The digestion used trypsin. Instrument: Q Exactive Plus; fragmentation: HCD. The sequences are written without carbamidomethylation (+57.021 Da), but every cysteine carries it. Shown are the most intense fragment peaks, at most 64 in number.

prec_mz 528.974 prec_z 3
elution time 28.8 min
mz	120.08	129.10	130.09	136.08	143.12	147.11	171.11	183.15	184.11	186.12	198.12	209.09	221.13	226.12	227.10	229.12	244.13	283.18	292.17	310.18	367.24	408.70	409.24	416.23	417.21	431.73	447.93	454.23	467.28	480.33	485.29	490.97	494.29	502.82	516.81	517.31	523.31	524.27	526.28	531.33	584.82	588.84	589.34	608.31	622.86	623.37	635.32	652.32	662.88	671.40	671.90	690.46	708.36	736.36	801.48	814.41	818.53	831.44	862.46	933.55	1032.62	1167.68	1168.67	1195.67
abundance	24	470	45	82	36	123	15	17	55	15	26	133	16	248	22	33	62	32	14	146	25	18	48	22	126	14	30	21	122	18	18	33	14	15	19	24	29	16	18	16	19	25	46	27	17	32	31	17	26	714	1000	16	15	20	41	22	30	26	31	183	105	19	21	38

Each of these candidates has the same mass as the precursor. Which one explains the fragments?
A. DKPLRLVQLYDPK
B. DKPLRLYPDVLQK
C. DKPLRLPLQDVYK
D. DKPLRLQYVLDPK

C, DKPLRLPLQDVYK. The number of matched b and y ions is 6 for A, 6 for B, 12 for C and 6 for D.

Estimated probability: 0.99
Peaks accounted for:
m/z 671.90: y11^2 iso1
m/z 671.40: y11^2
m/z 129.10: y1-18
m/z 226.12: b2-18
m/z 310.18: y2
m/z 147.11: y1
m/z 136.08: Y immonium
m/z 244.13: b2
m/z 409.24: y3
m/z 130.09: y1-17
m/z 862.46: y7
m/z 447.93: y11^3
m/z 523.31: precursor-17^3
m/z 662.88: y11-17^2
m/z 367.24: PLR internal
m/z 588.84: b10^2
m/z 227.10: b2-17
m/z 454.23: PLQD internal
m/z 480.33: PLRL internal
m/z 652.32: y5
m/z 622.86: y10^2
m/z 524.27: y4
m/z 690.46: PLRLPL internal
m/z 531.33: b9^2
m/z 292.17: y2-18
m/z 431.73: y7^2